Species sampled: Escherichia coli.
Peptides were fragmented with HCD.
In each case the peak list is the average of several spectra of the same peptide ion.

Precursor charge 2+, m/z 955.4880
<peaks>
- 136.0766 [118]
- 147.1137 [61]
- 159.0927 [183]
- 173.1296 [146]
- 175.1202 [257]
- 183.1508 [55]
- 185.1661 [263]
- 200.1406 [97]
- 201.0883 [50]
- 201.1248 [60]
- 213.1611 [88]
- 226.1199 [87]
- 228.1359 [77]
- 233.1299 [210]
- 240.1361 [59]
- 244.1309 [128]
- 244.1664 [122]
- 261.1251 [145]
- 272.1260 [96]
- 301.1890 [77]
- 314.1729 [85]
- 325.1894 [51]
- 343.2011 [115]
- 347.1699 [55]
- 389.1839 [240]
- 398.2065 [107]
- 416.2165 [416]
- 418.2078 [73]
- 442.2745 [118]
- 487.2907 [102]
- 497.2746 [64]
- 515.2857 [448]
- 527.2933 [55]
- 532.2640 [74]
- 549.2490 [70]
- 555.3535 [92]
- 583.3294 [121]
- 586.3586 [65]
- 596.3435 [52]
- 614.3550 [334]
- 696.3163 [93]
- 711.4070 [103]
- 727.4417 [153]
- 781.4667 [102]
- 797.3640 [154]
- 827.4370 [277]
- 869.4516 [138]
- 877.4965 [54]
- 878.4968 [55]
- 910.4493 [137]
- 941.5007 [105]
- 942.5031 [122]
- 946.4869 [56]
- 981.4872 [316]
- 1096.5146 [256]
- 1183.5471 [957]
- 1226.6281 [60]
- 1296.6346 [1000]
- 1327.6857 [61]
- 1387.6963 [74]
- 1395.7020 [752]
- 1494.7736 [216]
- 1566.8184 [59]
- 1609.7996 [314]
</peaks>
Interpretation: TAKDVVISDALTFMAGDR
Reliability: 99%
Intensity explained: 72%
Bond coverage: 15 of 17
Species: Escherichia coli
Order not fixed by the main ion series: T1-A2, G16-D17
Ion assignments: int(IS-CO) = 173.13, y1 = 175.12, int(VI-CO) = 185.17, int(AK) = 200.14, int(IS) = 201.12, int(VI) = 213.16, int(KD) = 244.13, b3 = 301.19, int(DVV) = 314.17, int(KDV) = 343.20, y3 = 347.17, b4-H2O = 398.21, b4 = 416.22, y4 = 418.21, int(KDVV) = 442.27, a5 = 487.29, b5-H2O = 497.27, b5 = 515.29, y5 = 549.25, a6 = 586.36, b6-H2O = 596.34, b6 = 614.36, y6 = 696.32, b7 = 727.44, y7 = 797.36, y16(2+) = 869.45, y8 = 910.45, precursor-H2O(2+) = 946.49, y9 = 981.49, y10 = 1096.51, y11 = 1183.55, y12 = 1296.63, y13 = 1395.70, y14 = 1494.77, y15 = 1609.80